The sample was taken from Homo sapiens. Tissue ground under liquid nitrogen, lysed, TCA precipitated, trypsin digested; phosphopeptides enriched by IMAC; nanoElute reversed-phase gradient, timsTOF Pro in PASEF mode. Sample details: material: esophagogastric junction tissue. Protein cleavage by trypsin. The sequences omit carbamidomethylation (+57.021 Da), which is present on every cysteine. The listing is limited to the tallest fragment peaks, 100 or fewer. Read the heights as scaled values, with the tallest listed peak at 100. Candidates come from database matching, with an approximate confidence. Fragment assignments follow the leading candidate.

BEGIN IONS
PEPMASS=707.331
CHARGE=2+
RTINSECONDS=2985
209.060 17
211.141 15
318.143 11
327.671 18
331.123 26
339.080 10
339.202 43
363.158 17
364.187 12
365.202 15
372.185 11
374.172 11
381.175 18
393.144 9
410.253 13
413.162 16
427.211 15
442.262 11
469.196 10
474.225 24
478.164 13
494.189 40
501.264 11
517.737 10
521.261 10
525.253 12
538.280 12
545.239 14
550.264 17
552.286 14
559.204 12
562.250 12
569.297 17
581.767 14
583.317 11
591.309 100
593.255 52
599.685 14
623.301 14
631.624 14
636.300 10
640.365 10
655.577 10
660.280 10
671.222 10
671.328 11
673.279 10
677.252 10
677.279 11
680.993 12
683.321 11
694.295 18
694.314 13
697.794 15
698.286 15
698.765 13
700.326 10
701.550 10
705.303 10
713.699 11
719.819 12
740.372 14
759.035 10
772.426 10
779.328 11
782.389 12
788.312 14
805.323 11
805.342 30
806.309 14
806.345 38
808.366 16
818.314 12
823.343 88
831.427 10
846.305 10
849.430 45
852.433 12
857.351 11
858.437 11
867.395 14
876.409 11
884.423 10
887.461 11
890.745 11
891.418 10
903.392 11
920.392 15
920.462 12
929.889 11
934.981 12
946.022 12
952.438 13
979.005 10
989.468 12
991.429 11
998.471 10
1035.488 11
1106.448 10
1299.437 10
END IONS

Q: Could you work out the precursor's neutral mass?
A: The m/z less the proton mass (1.00728), all multiplied by 2, is 1412.647 Da.

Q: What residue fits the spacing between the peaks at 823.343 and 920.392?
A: Difference 97.049, in line with proline (P) (residue mass 97.053).

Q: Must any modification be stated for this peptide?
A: No reportable modification.

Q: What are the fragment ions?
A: 331.12 is b3 | 339.20 is internal PIQ | 364.19 is internal YVT | 381.18 is y3 | 494.19 is b4 | 591.31 is y5 | 593.26 is b5 | 677.28 is b6-NH3 | 694.30 is b6 | 805.34 is b7-H2O | 806.31 is b7-NH3 | 823.34 is b7 | 920.39 is b8 | 920.46 is y8

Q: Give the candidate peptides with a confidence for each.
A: NSEYVTEPIQAY, 0.99

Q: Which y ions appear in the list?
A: y3, y5 and y8.